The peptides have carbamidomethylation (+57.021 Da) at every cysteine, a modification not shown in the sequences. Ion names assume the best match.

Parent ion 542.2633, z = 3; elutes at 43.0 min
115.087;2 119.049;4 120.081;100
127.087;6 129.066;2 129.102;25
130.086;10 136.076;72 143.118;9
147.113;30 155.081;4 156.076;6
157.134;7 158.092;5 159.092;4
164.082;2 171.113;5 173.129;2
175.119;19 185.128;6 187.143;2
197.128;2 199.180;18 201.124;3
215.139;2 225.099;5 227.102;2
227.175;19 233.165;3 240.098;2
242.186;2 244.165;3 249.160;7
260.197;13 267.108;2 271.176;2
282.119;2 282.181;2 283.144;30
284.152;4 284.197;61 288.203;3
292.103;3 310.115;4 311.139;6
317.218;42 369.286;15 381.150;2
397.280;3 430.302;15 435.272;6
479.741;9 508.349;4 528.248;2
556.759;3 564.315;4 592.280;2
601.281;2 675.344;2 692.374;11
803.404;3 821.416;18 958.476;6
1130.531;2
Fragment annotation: y1+ +R (175.119), y2+ +L (288.203), y3+ +F (435.272), y4+ +E (564.315), y5+ +Q (692.374), y6+ +E (821.416), y7+ +H (958.476), y7++ (479.741), y9+ +GN(deam) (1130.531), y10++ +A (601.281), b2+ +FY (311.139), y1-NH3+ (158.092), y2-NH3+ (271.176), y5-NH3+ (675.344), y6-H2O+ (803.404), y8-H2O++ (528.248), y9-H2O++ (556.759), y10-H2O++ (592.280), a2+ (283.144), int AG (129.066), int LA-CO (157.134), int LA (185.128), int HE (267.108), int GN(deam)H (310.115), int AGN(deam)H (381.150), imm. F (120.081), imm. Y (136.076)
Candidate: FYLAGN(deam)HEQEFLR, very likely
Mods: deamidation on N6
Calculated monoisotopic mass: 1623.7682 Da
Bond coverage: 10 of 12
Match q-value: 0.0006
Neutral mass: 1623.768 Da

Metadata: Digested with trypsin. Peptides were fragmented with HCD.